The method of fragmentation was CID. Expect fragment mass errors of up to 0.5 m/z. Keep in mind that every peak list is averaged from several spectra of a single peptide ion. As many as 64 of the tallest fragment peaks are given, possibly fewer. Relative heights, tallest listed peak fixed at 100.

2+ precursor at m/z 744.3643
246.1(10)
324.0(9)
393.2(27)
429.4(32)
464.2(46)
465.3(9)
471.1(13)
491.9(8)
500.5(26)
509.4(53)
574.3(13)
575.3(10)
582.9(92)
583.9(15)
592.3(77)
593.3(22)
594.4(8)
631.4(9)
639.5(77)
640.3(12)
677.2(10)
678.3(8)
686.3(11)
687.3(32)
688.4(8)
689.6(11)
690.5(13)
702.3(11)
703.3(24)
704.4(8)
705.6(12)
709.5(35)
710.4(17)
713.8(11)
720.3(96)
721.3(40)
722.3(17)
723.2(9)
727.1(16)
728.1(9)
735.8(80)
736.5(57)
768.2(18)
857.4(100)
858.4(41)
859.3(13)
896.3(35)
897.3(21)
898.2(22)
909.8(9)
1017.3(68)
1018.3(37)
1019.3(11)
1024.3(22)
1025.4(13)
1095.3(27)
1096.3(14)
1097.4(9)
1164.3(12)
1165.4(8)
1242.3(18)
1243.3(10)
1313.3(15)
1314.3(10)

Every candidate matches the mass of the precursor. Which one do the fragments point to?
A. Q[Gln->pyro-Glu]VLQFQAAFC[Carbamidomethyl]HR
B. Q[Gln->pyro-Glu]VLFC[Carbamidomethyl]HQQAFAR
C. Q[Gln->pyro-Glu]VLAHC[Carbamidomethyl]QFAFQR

B, Q[Gln->pyro-Glu]VLFC[Carbamidomethyl]HQQAFAR. Ion matches (b and y): 8 for A, 22 for B and 7 for C.

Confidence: very strong
Fragment assignments: {"246.1": "y2 +AR", "393.2": "y3 +F", "464.2": "y4 +A", "592.3": "y5 +Q", "720.3": "y6 +Q", "857.4": "y7 +H", "429.4": "y7^2", "1017.3": "y8 +C[Carbamidomethyl]", "509.4": "y8^2", "582.9": "y9^2 +F", "639.5": "y10^2 +L", "324.0": "b3 +Q[Gln->pyro-Glu]VL", "471.1": "b4 +F", "768.2": "b6 +C[Carbamidomethyl]H", "896.3": "b7 +Q", "1024.3": "b8 +Q", "1095.3": "b9 +A", "702.3": "y6-H2O", "703.3": "y6-NH3", "465.3": "y4 13C", "593.3": "y5 13C", "704.4": "y6-NH3 13C", "721.3": "y6 13C", "858.4": "y7 13C", "897.3": "b7 13C", "1018.3": "y8 13C", "1025.4": "b8 13C", "1096.3": "b9 13C"}